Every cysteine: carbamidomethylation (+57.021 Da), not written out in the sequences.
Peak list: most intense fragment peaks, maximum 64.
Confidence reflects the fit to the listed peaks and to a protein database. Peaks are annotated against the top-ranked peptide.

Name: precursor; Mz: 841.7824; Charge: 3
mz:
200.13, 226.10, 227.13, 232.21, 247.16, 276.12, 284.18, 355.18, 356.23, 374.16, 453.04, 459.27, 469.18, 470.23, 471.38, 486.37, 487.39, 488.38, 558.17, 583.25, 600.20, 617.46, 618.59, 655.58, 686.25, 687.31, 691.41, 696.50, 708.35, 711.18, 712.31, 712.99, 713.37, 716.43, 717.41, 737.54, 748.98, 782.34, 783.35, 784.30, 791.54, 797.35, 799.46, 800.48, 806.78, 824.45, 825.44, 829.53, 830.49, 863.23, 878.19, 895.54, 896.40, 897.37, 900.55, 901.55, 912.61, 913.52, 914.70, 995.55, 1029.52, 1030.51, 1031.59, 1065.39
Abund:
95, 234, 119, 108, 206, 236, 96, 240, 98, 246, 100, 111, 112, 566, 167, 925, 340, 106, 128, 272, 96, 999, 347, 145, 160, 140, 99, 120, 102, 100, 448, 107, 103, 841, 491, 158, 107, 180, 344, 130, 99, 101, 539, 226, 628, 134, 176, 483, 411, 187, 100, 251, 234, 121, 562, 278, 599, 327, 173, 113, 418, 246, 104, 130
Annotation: 486.37 = y4 | 617.46 = y5 | 716.43 = y6 | 829.53 = y7 | 900.55 = y8 | 1029.52 = y9 | 806.78 = y14++ | 863.23 = y15++ | 374.16 = b3 | 799.46 = b7 | 912.61 = b8 | 691.41 = b12++ | 470.23 = b4-NH3 | 232.21 = a2 | 459.27 = a4 | 895.54 = b8-NH3 or b16-H2O++ | 471.38 = b4-NH3 iso1 | 487.39 = y4 iso1 | 618.59 = y5 iso1 | 717.41 = y6 iso1 | 800.48 = b7 iso1 | 901.55 = y8 iso1 | 913.52 = b8 iso1 | 1030.51 = y9 iso1
Match: CVNIAQLLPQEDLEALVMPTLR
Reliability: 99%
Close rivals: none close
Calculated monoisotopic mass: 2522.3237 Da
Mass error: +0.7 ppm
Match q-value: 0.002
Protein match: Serine/threonine-protein phosphatase 2A 65 kDa regulatory subunit A alpha isoform (Ppp2r1a, Q76MZ3)
Peptide ends: one end was not made by the enzyme
Residues the ladder does not order: C1-N3, I4-L7, P9-D12, P19-R22

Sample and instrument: The sample material stems from Mus musculus. Recorded for this sample: material: oncogene-expressing (E1A, HRas G12V) mouse embryonic fibroblasts; genotype: control shRNA (Renilla); medium: DMEM with 10% FBS. The proteins were cleaved with trypsin. The mass spectrometer used was Orbitrap Eclipse, with HCD as the fragmentation method. Fragment masses are of low resolution, good to about 0.5 m/z.